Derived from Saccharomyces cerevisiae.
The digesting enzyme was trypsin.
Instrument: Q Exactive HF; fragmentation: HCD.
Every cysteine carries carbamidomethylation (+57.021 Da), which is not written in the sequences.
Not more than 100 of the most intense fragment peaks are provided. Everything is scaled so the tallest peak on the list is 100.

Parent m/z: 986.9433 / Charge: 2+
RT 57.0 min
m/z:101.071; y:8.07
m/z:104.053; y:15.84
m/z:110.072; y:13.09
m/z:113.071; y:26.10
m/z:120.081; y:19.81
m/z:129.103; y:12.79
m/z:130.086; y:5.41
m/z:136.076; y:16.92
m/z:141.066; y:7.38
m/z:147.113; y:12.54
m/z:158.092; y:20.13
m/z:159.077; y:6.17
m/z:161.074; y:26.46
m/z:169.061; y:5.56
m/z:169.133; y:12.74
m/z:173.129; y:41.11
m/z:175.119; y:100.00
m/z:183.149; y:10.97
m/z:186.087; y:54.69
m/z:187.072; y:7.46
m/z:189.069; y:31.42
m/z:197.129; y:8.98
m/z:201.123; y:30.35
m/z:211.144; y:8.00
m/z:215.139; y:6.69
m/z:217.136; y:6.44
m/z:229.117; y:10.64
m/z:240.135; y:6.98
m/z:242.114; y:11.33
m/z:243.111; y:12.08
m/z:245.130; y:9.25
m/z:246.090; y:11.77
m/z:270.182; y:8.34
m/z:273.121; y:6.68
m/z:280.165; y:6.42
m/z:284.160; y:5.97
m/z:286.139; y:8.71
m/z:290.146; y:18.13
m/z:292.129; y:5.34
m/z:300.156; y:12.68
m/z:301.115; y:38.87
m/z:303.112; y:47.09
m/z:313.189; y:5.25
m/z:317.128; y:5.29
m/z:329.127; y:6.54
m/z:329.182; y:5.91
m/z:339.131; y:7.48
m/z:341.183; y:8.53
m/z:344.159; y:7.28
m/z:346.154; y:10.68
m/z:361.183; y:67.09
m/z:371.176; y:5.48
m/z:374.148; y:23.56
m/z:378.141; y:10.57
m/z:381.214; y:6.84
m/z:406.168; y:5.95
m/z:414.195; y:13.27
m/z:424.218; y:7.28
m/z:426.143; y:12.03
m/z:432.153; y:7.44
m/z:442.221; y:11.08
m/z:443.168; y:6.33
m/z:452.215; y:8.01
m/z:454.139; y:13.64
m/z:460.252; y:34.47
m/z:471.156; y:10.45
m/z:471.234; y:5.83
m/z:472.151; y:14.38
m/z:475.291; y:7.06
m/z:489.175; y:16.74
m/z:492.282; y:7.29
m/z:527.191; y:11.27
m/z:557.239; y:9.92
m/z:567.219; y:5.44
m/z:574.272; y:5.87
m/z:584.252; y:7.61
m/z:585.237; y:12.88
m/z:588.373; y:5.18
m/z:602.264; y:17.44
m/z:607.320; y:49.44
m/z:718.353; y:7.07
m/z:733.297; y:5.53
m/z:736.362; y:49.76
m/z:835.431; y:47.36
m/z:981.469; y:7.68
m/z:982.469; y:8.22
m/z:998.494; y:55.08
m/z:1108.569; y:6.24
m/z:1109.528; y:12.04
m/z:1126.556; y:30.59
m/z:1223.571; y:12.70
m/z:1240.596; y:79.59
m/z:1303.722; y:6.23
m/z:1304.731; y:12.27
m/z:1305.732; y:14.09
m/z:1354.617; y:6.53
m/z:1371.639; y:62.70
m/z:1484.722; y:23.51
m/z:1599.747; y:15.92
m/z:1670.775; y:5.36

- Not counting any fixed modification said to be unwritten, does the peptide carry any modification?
  No, none to report.

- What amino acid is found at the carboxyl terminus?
  Arginine (R)

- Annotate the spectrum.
  175.119 is y1 +R; 290.146 is y2 +D; 361.183 is y3 +A; 460.252 is y4 +V; 607.320 is y5 +F; 736.362 is y6 +E; 835.431 is y7 +V; 998.494 is y8 +Y; 1126.556 is y9 +Q; 1240.596 is y10 +N; 1371.639 is y11 +M; 1484.722 is y12 +L; 1599.747 is y13 +D; 1670.775 is y14 +A; 189.069 is b2 +GM; 303.112 is b3 +N; 374.148 is b4 +A; 489.175 is b5 +D; 602.264 is b6 +L; 733.297 is b7 +M; 158.092 is y1-NH3; 273.121 is y2-NH3; 344.159 is y3-NH3; 718.353 is y6-H2O; 981.469 is y8-NH3; 1109.528 is y9-NH3; 1223.571 is y10-NH3; 1354.617 is y11-NH3; 472.151 is b5-NH3; 584.252 is b6-H2O; 585.237 is b6-NH3; 161.074 is a2; 346.154 is a4; 159.077 is int(AD-CO); 186.087 is int(NA); 187.072 is int(AD); 201.123 is int(DL-CO); 217.136 is int(LM-CO); 229.117 is int(DL); 243.111 is int(NQ); 245.130 is int(LM); 246.090 is int(MN); 286.139 is int(VAD); 292.129 is int(QY); 300.156 is int(ADL); 301.115 is int(NAD); 317.128 is int(MNA); 414.195 is int(NADL); 432.153 is int(MNAD); 101.071 is imm. Q; 104.053 is imm. M; 120.081 is imm. F; 136.076 is imm. Y; 982.469 is y8-NH3 13C

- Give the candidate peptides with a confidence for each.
  GMNADLMNQYVEFVADR
Confidence in the match: very strong, 99%

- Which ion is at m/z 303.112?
  Assignment for m/z 303.112: b3, i.e. the first 3 residues (GMN), charge 1+.

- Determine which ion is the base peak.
  Ion y1 is the peak at m/z 175.119: the last residue (R), charge 1+.

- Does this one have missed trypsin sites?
  It has none.